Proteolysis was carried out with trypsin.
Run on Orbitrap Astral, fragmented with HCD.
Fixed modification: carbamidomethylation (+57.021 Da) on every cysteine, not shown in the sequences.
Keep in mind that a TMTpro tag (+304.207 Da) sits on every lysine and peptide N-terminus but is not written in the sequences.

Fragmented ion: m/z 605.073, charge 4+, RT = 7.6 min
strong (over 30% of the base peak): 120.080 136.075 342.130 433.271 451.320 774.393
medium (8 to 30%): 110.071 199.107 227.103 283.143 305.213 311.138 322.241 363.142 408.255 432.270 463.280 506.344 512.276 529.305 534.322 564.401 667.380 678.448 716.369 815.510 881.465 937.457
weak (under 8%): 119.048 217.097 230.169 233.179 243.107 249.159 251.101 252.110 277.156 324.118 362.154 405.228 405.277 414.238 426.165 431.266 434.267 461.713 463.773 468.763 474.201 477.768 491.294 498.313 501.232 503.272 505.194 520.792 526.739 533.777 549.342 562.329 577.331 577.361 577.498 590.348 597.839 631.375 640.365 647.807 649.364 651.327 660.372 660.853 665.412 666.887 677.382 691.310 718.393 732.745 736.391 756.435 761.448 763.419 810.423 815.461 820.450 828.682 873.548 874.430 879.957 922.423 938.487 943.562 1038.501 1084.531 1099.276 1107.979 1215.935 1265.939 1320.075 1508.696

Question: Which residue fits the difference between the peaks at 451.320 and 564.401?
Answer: Gap 113.081: leucine or isoleucine (L/I), residue mass 113.084.

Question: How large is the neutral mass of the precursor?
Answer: 2416.263 Da, i.e. (m/z − 1.00728) × 4.

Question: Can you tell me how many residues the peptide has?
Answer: Peptide length = 14 residues.

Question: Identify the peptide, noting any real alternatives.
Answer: QPEDYFYLNQHNLK, probability 99%

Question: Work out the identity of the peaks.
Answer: 433.271 b1 | 136.075 immonium Y | 120.080 immonium F | 451.320 y1 | 774.393 b4 | 342.130 internal-PED | 937.457 b5 | 110.071 immonium H | 667.380 y8++ | 408.255 y4++ | 283.143 internal-YF-CO | 678.448 y3 | 311.138 internal-YF | 529.305 y6++ | 305.213 whole tag | 815.510 y4 | 227.103 internal-PE | 564.401 y2 | 199.107 internal-PE-CO | 249.159 internal-YL-CO | 463.773 y5-NH3++ | 252.110 internal-HN | 405.277 a1 | 243.107 internal-NQ | 520.792 y6-NH3++ | 426.165 internal-DYF | 879.957 y11++ | 631.375 a3 | 474.201 internal-YFY | 1084.531 b6 | 277.156 internal-YL | 324.118 internal-PED-H2O | 505.194 internal-PEDY | 943.562 y5 | 577.331 y7-NH3++

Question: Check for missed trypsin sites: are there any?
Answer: None present.